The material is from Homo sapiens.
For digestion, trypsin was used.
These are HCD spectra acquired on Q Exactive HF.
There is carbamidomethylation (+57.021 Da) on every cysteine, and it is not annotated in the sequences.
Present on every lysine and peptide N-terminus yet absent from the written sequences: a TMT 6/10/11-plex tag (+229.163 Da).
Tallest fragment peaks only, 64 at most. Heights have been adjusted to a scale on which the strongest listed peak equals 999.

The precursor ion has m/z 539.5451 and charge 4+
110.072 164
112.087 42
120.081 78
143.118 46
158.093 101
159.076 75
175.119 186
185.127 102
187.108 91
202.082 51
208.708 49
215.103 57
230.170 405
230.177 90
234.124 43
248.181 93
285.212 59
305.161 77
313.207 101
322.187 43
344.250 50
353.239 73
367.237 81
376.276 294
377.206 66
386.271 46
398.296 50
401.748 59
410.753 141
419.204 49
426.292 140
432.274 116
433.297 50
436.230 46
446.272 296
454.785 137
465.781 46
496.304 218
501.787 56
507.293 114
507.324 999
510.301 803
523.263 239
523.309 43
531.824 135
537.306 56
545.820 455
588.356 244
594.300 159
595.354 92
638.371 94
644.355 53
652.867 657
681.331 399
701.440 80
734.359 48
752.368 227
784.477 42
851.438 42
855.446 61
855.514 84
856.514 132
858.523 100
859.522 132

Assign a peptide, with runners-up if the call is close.
* RPLHSAQAVDVASASNFR (almost certain)

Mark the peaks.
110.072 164 imm(H)
112.087 42 imm(R-NH3)
120.081 78 imm(F)
143.118 46 n/a
158.093 101 y1-NH3
159.076 75 SA internal
175.119 186 y1
185.127 102 n/a
187.108 91 VD-CO internal
202.082 51 SN internal
208.708 49 n/a
215.103 57 VD internal
230.170 405 cleaved tag
230.177 90 n/a
234.124 43 n/a
248.181 93 n/a
285.212 59 n/a
305.161 77 y2-NH3
313.207 101 n/a
322.187 43 y2
344.250 50 n/a
353.239 73 n/a
367.237 81 b4++
376.276 294 n/a
377.206 66 n/a
386.271 46 b1
398.296 50 n/a
401.748 59 b5-H2O++
410.753 141 b5++
419.204 49 y3-NH3
426.292 140 n/a
432.274 116 n/a
433.297 50 n/a
436.230 46 y3
446.272 296 b6++
454.785 137 n/a
465.781 46 n/a
496.304 218 n/a
501.787 56 b7-NH3++
507.293 114 n/a
507.324 999 n/a
510.301 803 b7++
523.263 239 y4
523.309 43 n/a
531.824 135 n/a
537.306 56 b8-NH3++
545.820 455 b8++
588.356 244 n/a
594.300 159 y5
595.354 92 b9++
638.371 94 n/a
644.355 53 b10-NH3++
652.867 657 b10++
681.331 399 y6
701.440 80 n/a
734.359 48 y7-H2O
752.368 227 y7
784.477 42 n/a
851.438 42 y8
855.446 61 n/a
855.514 84 n/a
856.514 132 n/a
858.523 100 n/a
859.522 132 n/a

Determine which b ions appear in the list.
b1, b4, b5, b6, b7, b8, b9 and b10.

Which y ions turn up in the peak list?
y1, y2, y3, y4, y5, y6, y7 and y8.

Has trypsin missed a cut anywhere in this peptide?
Missed sites: 0.